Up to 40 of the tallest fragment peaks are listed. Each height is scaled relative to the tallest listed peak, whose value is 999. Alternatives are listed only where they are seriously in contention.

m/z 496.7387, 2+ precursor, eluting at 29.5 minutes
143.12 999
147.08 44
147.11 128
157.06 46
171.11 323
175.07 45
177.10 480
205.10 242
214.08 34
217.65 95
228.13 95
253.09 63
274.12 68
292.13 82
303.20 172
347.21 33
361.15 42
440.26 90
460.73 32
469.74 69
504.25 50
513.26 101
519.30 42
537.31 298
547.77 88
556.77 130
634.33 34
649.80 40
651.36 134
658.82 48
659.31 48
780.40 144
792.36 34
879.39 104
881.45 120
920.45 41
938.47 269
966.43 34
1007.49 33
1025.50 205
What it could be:
1. LGAC(+57.02)DN(+0.98)TLK: speculative
Annotation: 147.11 y1 | 879.39 y8 | 171.11 b2 | 143.12 a2

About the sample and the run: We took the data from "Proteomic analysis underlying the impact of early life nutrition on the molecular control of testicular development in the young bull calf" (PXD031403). The sample under study is from Bos taurus. The sample: material: testes parenchyma. Proteins were subjected to digestion with trypsin. For these measurements the instrument was Q Exactive and fragmentation was done by HCD.